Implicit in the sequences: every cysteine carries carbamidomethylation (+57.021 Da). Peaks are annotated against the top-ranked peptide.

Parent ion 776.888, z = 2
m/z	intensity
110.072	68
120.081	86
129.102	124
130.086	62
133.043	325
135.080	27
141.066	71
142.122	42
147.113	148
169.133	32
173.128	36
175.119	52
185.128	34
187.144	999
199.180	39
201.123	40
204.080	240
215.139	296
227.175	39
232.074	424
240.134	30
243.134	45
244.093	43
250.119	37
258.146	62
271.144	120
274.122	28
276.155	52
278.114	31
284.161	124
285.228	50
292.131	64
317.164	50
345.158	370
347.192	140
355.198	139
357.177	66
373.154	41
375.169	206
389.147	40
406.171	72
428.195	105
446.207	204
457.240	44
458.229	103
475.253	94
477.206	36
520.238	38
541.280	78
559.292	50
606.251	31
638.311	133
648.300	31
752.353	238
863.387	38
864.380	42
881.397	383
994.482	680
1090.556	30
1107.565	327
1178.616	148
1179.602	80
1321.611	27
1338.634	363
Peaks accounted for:
y1 +K	147.113
y2 +E	276.155
y3 +A	347.192
y4 +Q	475.253
y5 +Y	638.311
y6 +N	752.353
y7 +E	881.397
y8 +L	994.482
y9 +I	1107.565
y11 +CA	1338.634
b2 +TI	215.139
b3 +C	375.169
b4 +A	446.207
b5 +I	559.292
y1-H2O	129.102
y1-NH3	130.086
y2-H2O	258.146
y4-H2O	457.240
y7-H2O	863.387
y7-NH3	864.380
y11-NH3	1321.611
b4-H2O	428.195
b5-H2O	541.280
a2	187.144
int AI	185.128
int IL-CO	199.180
int CA-CO	204.080
int IL	227.175
int CA	232.074
int LE	243.134
int EN	244.093
int NY-CO	250.119
int IC	274.122
int NY	278.114
int YQ	292.131
int ICA	345.158
int LEN	357.177
int NYQ	406.171
int NYQA	477.206
int LENY	520.238
immonium C(cam)	133.043
Interpretation: TICAILENYQAEK [99%]
Chemical formula: C67H109N17O23S | Explained intensity: 82% | Cleavages seen: 11 of 12 | Protein match: Serine--tRNA ligase, cytoplasmic (Sars1, P26638) | Organism: Mus musculus | Stretches of unproven order: T1-I2

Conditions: Organism of origin: Mus musculus. Protease for the digest: trypsin. Instrument | Q Exactive HF.